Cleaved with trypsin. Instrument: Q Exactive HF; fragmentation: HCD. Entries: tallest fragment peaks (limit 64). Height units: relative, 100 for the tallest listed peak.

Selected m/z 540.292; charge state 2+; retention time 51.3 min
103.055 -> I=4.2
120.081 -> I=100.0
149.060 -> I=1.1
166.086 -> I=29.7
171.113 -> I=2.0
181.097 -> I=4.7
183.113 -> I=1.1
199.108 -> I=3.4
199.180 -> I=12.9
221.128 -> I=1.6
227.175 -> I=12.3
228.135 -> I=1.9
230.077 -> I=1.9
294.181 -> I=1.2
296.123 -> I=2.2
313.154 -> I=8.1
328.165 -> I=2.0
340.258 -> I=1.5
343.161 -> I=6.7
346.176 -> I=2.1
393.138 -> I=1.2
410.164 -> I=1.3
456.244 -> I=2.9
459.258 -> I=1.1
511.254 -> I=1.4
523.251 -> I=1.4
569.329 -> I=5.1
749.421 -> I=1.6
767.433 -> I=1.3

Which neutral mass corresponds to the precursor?
1078.569 Da [(m/z − 1.00728) × 2].

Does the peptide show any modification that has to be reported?
Modifications to report: none.

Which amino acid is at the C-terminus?
Phenylalanine (F).

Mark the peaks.
120.081 F immonium, 166.086 y1, 199.180 a2, 227.175 b2, 313.154 y2, 343.161 internal LND, 569.329 b5, 181.097 internal PT-H2O, 199.108 internal PT, 456.244 internal LLND, 346.176 internal PTF, 328.165 internal PTF-H2O, 171.113 internal PT-CO, 230.077 internal ND, 228.135 internal LN, 749.421 b7-H2O, 340.258 b3, 511.254 y4, 767.433 b7

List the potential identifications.
ILLNDPTFF (prob. 99%)

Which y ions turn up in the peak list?
y1, y2 and y4.

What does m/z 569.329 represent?
Assignment for m/z 569.329: b5, i.e. the first 5 residues (ILLND), charge 1+.

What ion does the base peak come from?
m/z 120.081 is F immonium: the immonium ion of phenylalanine.

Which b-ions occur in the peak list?
b2, b3, b5 and b7.